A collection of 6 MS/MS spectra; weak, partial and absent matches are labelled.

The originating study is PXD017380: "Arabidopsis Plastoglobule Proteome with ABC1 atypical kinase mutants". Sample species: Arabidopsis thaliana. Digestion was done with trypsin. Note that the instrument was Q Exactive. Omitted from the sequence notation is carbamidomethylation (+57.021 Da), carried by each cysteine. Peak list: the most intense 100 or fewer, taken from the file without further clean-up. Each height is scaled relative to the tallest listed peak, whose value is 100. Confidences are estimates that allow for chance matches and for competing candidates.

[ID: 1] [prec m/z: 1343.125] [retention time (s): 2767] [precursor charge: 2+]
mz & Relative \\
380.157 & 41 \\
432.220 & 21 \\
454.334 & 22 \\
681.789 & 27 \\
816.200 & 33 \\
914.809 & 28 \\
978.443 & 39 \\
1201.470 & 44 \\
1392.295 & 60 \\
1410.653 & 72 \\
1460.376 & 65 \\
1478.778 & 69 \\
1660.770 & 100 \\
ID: TYDIVSAFQSYGEFVSGSISDEQR [uncertain, 60%]
Marked peaks: y3 at 432.220; y9 at 978.443; y13 at 1410.653; y15 at 1660.770

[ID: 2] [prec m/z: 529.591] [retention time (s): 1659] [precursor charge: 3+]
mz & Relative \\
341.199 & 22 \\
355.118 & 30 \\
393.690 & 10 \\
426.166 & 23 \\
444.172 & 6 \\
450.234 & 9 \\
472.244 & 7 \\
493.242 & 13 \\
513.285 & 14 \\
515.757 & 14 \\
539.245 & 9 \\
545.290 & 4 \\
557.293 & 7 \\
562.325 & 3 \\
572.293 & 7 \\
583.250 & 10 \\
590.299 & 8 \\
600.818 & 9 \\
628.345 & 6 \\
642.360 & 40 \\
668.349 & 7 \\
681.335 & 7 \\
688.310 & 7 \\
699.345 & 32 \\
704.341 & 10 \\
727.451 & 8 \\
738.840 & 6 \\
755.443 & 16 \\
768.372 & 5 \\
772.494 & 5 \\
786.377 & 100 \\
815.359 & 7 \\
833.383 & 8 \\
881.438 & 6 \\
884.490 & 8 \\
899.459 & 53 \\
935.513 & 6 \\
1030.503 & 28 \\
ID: EGADAIMLSGETAHGK [probable, 90%]
Share of listed intensity explained: 67% | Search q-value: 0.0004
Marked peaks: y3 at 341.199; b4-18 at 355.118; y8^2 at 393.690; b5-18 at 426.166; b5 at 444.172; y9^2 at 450.234; y5 at 513.285; y10^2 at 515.757; b6-18 at 539.245; y11^2 at 572.293; y7-18 at 681.335; b7 at 688.310; y7 at 699.345; y8-18 at 768.372; y8 at 786.377; y9-18 at 881.438; y9 at 899.459; y10 at 1030.503

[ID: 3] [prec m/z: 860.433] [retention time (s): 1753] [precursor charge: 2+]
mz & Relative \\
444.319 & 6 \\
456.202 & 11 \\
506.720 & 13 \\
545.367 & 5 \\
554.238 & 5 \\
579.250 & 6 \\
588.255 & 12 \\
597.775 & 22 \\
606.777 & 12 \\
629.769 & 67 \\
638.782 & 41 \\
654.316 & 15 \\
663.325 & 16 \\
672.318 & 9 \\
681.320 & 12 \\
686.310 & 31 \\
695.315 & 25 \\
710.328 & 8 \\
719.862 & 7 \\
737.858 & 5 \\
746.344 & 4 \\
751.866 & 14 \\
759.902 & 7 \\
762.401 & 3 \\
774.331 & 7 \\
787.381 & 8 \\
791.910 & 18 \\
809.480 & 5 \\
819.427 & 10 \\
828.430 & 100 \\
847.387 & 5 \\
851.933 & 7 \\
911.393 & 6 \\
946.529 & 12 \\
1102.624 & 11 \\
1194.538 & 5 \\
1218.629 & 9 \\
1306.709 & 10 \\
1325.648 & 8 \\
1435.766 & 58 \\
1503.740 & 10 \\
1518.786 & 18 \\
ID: HM(+15.99)EGFGVHTYTLIAK [secure, 99%]
Share of listed intensity explained: 75% | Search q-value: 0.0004
Marked peaks: y4 at 444.319; b8^2 at 456.202; b9^2 at 506.720; y5 at 545.367; b5-64 at 554.238; b10-18^2 at 579.250; b10^2 at 588.255; b11-18^2 at 629.769; b11^2 at 638.782; b12-18^2 at 686.310; b12^2 at 695.315; b7-64 at 710.328; b13^2 at 751.866; y14-64^2 at 759.902; b7 at 774.331; b14^2 at 787.381; y14^2 at 791.910; y7 at 809.480; parent-64^2 at 828.430; b8-64 at 847.387; parent-17^2 at 851.933; b8 at 911.393; y8 at 946.529; y10 at 1102.624; y12 at 1306.709; y13 at 1435.766

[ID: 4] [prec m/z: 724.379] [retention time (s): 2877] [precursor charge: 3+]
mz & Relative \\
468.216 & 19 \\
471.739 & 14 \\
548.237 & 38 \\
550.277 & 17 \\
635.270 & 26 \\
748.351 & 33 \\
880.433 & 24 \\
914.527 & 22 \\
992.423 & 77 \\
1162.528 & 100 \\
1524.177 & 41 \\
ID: ELQDIIAILGLDELSEEDR [probable, 90%]
Share of listed intensity explained: 71% | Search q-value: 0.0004
Marked peaks: b4-18 at 468.216; y4 at 548.237; y5 at 635.270; y6 at 748.351; y8 at 992.423; y10 at 1162.528

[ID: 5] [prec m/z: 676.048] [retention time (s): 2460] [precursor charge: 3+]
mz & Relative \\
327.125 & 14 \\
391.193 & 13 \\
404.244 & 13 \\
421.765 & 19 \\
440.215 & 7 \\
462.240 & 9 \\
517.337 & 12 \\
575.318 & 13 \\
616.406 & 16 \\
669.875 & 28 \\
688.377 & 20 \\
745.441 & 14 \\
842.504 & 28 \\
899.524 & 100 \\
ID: YNIALLPGDGIGPEVISVAK [secure, 99%]
Share of listed intensity explained: 83% | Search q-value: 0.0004
Marked peaks: b3 at 391.193; y4 at 404.244; int. PGDGI at 440.215; b4 at 462.240; y5 at 517.337; b5 at 575.318; y6 at 616.406; y14^2 at 669.875; y7 at 745.441; y8 at 842.504; y9 at 899.524

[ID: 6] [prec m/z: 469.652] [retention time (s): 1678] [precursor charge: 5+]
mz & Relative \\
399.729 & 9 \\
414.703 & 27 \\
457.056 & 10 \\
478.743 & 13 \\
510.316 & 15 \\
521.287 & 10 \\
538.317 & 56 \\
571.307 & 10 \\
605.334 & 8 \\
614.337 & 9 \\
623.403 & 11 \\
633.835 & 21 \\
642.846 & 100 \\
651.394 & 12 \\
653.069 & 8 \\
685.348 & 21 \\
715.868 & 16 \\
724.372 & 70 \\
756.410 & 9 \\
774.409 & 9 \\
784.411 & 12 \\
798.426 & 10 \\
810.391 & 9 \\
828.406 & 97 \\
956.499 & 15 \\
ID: LNRPGIM(+15.99)VYGGTIKPGHFQDK [probable, 90%]
Share of listed intensity explained: 85% | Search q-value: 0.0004
Marked peaks: y7^2 at 414.703; y8^2 at 478.743; a5 at 510.316; b5-17 at 521.287; b5 at 538.317; y11-18^2 at 605.334; y11^2 at 614.337; a6 at 623.403; y12-18^2 at 633.835; y12^2 at 642.846; b6 at 651.394; y13-17^2 at 715.868; y13^2 at 724.372; b7 at 798.426; y7-18 at 810.391; y7 at 828.406; y8 at 956.499